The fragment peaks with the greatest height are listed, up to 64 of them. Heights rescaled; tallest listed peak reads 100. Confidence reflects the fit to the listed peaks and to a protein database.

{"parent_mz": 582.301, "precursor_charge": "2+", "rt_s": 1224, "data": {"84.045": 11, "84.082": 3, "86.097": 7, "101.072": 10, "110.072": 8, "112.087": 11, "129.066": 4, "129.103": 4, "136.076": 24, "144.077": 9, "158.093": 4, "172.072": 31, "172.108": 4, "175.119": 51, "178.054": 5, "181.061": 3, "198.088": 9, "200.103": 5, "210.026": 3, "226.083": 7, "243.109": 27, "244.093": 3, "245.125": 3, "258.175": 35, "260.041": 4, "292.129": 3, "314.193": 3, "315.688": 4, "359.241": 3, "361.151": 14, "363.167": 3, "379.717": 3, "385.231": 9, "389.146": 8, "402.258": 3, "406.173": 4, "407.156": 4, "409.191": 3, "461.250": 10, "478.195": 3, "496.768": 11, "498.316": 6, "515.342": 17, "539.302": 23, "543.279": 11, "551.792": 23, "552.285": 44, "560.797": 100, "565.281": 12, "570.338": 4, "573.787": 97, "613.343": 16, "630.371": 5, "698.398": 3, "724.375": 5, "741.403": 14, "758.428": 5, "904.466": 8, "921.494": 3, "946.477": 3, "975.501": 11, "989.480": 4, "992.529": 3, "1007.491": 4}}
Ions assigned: 573.787 p-NH3++, 175.119 y1, 258.175 y4++, 172.072 b1, 243.109 b2, 136.076 imm(Y), 515.342 y4, 613.343 y5-NH3, 741.403 y6-NH3, 496.768 y8++, 84.045 imm(Q-NH3), 112.087 imm(R-NH3), 975.501 y8-NH3, 101.072 imm(Q), 461.250 y7++, 144.077 a1, 385.231 y3-NH3, 904.466 y7-NH3, 389.146 b3-NH3, 86.097 imm(L/I), 226.083 b2-NH3, 498.316 y4-NH3, 630.371 y5, 758.428 y6, 989.480 b8, 407.156 int(YQD), 406.173 b3, 158.093 y1-NH3, 315.688 y5++, 992.529 y8, 379.717 y6++, 292.129 int(YQ), 921.494 y7, 363.167 int(AYQ), 244.093 int(QD), 314.193 y2-NH3, 402.258 y3, 478.195 int(AYQD)
Likeliest peptide: (+43.01)-QAYQDIARR (confidence 0.85)
Modified residues: carbamylation on the N-terminus; Calculated mass: 1162.5843 Da; Share of listed intensity explained: 61%; Backbone bonds with an ion: 7 of 8; Protein match: DUF1318 domain-containing protein (NITINOP_2602, A0A0S4KYE8); Location: 68-76

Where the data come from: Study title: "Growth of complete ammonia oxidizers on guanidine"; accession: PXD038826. Organism: Candidatus Nitrospira inopinata. Cells lysed in urea/thiourea, reduced with DTT, alkylated with iodoacetamide, trypsin digested, desalted on C18 ZipTips; nanoLC-MS on Q Exactive HF, Orbitrap MS 350-1550 m/z at 120,000 resolution. Proteins were cut into peptides with trypsin. Peptides were fragmented with HCD and the spectra were recorded on Q Exactive HF.